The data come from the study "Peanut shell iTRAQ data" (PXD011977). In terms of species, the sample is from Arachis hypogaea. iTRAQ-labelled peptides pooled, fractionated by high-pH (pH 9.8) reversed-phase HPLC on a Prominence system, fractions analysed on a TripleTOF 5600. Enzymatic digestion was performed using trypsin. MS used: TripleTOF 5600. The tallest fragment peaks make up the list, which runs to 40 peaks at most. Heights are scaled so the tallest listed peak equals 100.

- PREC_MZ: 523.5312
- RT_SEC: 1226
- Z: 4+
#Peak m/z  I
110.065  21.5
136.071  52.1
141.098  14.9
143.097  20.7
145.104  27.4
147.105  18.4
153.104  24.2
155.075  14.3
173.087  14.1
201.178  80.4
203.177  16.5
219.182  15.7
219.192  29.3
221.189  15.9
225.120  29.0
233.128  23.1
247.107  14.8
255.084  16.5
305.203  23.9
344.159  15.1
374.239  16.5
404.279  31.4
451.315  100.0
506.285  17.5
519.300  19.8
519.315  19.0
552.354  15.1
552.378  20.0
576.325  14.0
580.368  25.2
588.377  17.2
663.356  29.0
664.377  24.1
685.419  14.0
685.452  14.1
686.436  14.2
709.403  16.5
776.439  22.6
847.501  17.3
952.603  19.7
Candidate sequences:
- (itraq8)-VN(deam)GSLAEYTAAEEK(itraq8) [near certain, 99%]
PTMs: an iTRAQ 8-plex tag on the N-terminus, deamidation on N2 and an iTRAQ 8-plex tag on K14; Monoisotopic mass: 2090.0993 Da; Mass error: -1.7 ppm; Share of listed intensity explained: 24%; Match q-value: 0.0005
Assignments: 451.315 is y1, 404.279 is b1, 663.356 is b4, 776.439 is b5, 519.300 is b2, 709.403 is y3, 576.325 is b3